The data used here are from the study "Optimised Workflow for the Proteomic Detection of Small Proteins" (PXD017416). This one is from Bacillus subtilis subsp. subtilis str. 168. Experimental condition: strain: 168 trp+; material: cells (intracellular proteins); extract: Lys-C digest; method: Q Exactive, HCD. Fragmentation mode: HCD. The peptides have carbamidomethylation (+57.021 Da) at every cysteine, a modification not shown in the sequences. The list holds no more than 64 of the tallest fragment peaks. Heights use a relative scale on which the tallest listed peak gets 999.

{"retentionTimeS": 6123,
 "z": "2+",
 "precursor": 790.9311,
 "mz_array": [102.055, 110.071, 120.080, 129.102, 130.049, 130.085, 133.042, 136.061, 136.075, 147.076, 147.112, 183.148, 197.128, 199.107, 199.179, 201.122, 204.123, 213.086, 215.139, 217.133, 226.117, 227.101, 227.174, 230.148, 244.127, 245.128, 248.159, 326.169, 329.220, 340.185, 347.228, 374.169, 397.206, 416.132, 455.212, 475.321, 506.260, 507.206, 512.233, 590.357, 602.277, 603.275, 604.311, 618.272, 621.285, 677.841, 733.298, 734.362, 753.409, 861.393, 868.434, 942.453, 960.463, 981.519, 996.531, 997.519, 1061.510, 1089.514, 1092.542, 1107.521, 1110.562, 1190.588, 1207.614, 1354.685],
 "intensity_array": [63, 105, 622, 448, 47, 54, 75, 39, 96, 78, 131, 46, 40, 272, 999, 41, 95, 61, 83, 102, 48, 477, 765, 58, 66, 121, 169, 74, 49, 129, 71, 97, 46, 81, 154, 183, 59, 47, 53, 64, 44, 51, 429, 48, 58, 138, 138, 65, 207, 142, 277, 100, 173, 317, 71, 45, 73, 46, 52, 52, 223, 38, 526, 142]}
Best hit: LIFPEIDYDKVTK (prob. 99%)
Modified residues: none; Elemental formula: C75H117N15O22; Monoisotopic mass: 1579.8498 Da; Error: -1.3 ppm; Intensity explained: 80%; Bonds covered: 10 of 12; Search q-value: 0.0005; Species: Bacillus subtilis; Residues the ladder does not order: Y8-D9
Ion assignments:
immonium E	102.055
immonium F	120.080
y1-H2O	129.102
y1-NH3	130.085
immonium Y	136.075
y1	147.112
PE-CO internal	199.107
a2	199.179
VT internal	201.122
FP-CO internal	217.133
PE internal	227.101
b2	227.174
y2-H2O	230.148
DK internal	244.127
FP internal	245.128
y2	248.159
y3-H2O	329.220
PEI internal	340.185
y3	347.228
FPE internal	374.169
PEID internal	455.212
y4	475.321
YDKV internal	506.260
IDYD internal	507.206
y10++	604.311
PEIDY internal	618.272
y11++	677.841
PEIDYD internal	733.298
y6	753.409
y7	868.434
y8	981.519
y9-H2O	1092.542
y9	1110.562
y10-NH3	1190.588
y10	1207.614
y11	1354.685